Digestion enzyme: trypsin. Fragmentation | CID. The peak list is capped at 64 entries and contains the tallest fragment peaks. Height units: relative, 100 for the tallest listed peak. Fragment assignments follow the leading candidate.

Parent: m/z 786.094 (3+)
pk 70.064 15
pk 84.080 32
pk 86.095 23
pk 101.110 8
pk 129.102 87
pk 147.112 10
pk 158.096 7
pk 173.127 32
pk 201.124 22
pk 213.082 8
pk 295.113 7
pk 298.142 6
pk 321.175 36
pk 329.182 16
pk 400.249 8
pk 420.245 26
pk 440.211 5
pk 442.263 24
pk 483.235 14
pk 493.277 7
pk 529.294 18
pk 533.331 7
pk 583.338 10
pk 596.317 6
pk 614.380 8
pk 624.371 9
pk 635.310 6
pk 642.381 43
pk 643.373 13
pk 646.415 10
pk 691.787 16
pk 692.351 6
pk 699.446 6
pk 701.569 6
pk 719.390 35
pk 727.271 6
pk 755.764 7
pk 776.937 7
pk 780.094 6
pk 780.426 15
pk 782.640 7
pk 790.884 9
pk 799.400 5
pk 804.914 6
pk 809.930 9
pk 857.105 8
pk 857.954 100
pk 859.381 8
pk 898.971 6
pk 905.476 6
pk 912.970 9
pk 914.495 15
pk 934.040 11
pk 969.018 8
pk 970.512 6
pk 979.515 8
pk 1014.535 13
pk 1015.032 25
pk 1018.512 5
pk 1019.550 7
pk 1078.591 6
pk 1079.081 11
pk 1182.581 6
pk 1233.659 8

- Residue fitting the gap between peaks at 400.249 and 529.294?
  The step is 129.045; glutamate (E) has residue mass 129.043 and matches it.

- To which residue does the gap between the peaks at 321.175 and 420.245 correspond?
  They sit 99.070 apart, and that matches valine (V) (residue mass 99.068).

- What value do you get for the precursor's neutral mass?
  In daltons, 2355.260, from (m/z − 1.00728) × 3.

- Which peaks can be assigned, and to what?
  y(1) 147.11 | y(3) 321.18 | y(4) 420.25 | y(5) 533.33 | y(6) 646.42 | y(15)^2 857.95 | y(16)^2 914.50 | y(18)^2 1014.54 | y(19)^2 1078.59 | y(19)^3 719.39 | b(2) 201.12 | b(4) 400.25 | b(5) 529.29 | b(6) 642.38 | b(14)^2 799.40 | b(17)^2 969.02 | y(1)-H2O 129.10 | y(16)-H2O^2 905.48 | y(17)-NH3^2 970.51 | b(6)-H2O 624.37 | b(14)-NH3^2 790.88 | a(2) 173.13 | prec-H2O^3 780.09 | prec-NH3^3 780.43 | int KAE 329.18 | int IKAE 442.26 | int PPC[Carbamidomethyl]K 483.24 | imm P 70.06 | imm K-NH3 84.08 | imm L/I 86.10 | y(18)^2 iso1 1015.03

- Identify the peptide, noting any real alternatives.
  SIKAEIPPC[Carbamidomethyl]KEETNLIIVSSK
ID confidence: high, 99%